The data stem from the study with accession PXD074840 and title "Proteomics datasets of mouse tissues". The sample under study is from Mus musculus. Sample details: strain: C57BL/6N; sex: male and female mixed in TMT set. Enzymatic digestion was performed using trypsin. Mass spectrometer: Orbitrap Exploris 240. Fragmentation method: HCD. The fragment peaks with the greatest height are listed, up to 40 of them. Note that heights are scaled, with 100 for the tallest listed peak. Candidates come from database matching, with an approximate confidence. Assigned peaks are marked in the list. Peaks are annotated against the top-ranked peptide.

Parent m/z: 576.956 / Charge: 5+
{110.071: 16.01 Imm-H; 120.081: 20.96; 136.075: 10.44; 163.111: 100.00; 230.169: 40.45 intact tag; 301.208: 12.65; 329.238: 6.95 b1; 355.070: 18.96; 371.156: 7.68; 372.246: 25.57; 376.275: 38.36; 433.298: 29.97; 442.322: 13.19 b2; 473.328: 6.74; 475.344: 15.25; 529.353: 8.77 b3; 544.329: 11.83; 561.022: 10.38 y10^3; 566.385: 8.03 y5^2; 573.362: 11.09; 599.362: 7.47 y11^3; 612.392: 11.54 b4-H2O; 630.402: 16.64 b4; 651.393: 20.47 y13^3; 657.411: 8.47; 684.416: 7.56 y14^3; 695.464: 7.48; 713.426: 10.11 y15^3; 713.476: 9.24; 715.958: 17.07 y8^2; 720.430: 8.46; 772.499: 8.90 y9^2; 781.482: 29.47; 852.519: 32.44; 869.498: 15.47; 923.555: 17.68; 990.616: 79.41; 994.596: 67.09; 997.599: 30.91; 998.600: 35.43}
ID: (tmt)-VISTLSVGVDHLALDEIK(tmt)K(tmt)R (0.99)
Monoisotopic mass: 2879.7417 Da
Bond coverage: 12 of 19
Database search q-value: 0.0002
Order taken from the database: G8-V9, A13-D15, E16-R20